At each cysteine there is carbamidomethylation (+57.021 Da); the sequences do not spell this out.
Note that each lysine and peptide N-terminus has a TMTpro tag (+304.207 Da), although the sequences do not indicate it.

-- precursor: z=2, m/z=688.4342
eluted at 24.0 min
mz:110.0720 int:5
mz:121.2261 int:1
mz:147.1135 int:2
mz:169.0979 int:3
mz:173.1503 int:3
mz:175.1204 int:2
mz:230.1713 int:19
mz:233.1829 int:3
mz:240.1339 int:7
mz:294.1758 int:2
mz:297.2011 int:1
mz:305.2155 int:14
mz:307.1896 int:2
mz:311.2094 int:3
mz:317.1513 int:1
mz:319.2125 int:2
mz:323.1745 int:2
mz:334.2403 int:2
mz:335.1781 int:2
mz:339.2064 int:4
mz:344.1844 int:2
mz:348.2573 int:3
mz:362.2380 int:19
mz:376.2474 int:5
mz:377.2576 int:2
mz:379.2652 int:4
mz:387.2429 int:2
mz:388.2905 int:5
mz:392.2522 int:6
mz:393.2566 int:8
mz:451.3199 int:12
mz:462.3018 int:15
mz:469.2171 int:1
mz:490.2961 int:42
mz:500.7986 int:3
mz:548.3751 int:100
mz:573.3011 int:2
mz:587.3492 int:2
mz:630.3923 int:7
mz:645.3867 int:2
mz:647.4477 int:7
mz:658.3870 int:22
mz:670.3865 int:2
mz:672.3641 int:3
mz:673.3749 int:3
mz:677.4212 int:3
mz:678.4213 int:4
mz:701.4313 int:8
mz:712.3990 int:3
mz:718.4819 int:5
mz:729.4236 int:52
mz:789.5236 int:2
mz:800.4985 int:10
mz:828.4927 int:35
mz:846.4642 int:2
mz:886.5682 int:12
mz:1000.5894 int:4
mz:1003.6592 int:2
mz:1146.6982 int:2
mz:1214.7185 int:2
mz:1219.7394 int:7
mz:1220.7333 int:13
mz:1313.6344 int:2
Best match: GQPAAVPK - 0.99
Formula: C50[13C]14H108N12[15N]4O16
Calculated mass: 1374.8480 Da
Mass error: +4.2 ppm
Cleavages seen: 7 of 7
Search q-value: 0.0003
Residues the ladder does not order: none
What each peak is:
m/z 169.0979: PA internal
m/z 240.1339: PAA internal
m/z 305.2155: intact tag
m/z 334.2403: a1
m/z 339.2064: PAAV internal
m/z 362.2380: b1
m/z 451.3199: y1
m/z 462.3018: a2
m/z 490.2961: b2
m/z 548.3751: y2
m/z 587.3492: b3
m/z 630.3923: a4
m/z 647.4477: y3
m/z 658.3870: b4
m/z 701.4313: a5
m/z 712.3990: b5-NH3
m/z 718.4819: y4
m/z 729.4236: b5
m/z 789.5236: y5
m/z 800.4985: a6
m/z 828.4927: b6
m/z 886.5682: y6

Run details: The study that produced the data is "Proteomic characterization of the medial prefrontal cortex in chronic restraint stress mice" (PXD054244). Species: Mus musculus. Recorded for this sample: material: medial prefrontal cortex. Enzymatic digestion was performed using trypsin. Analysis was carried out on Orbitrap Fusion Lumos.